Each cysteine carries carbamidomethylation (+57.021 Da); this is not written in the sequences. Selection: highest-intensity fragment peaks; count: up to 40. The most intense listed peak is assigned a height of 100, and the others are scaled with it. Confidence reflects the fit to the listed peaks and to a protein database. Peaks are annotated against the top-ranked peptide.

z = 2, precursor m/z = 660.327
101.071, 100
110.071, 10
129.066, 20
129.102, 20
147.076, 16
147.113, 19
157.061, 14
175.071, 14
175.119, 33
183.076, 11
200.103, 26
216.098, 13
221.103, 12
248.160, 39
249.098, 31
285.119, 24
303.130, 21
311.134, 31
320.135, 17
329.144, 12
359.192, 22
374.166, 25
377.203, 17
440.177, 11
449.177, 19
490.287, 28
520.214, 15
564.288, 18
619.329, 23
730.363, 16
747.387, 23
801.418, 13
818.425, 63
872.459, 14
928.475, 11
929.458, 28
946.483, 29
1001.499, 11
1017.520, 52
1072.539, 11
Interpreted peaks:
m/z 147.113: y1 +K
m/z 248.160: y2 +T
m/z 377.203: y3 +E
m/z 490.287: y4 +L
m/z 619.329: y5 +E
m/z 747.387: y6 +Q
m/z 818.425: y7 +A
m/z 946.483: y8 +Q
m/z 1017.520: y9 +A
m/z 175.071: b2 +SS
m/z 303.130: b3 +Q
m/z 374.166: b4 +A
m/z 129.102: y1-H2O
m/z 359.192: y3-H2O
m/z 730.363: y6-NH3
m/z 928.475: y8-H2O
m/z 929.458: y8-NH3
m/z 564.288: y10-H2O^2+
m/z 157.061: b2-H2O
m/z 285.119: b3-H2O
m/z 147.076: a2
m/z 200.103: internal QA
m/z 216.098: internal SQ
m/z 311.134: internal AQE-H2O
m/z 329.144: internal AQE
m/z 101.071: imm. Q
Putative peptide: SSQAQAQELETK
Posterior probability: 99%
Mods: none
Molecular formula: C53H90N16O23
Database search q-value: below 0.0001
Precursor neutral mass: 1318.639 Da

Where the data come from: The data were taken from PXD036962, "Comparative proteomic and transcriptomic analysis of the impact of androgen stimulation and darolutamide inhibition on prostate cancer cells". Derived from Homo sapiens. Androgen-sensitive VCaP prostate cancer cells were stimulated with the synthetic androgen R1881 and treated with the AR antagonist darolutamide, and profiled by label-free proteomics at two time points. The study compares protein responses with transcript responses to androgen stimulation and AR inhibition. Conditions of this sample: strain: VCaP; material: prostate cancer cell line. The digest was prepared with trypsin. For these measurements the instrument was Q Exactive Plus and fragmentation was done by HCD.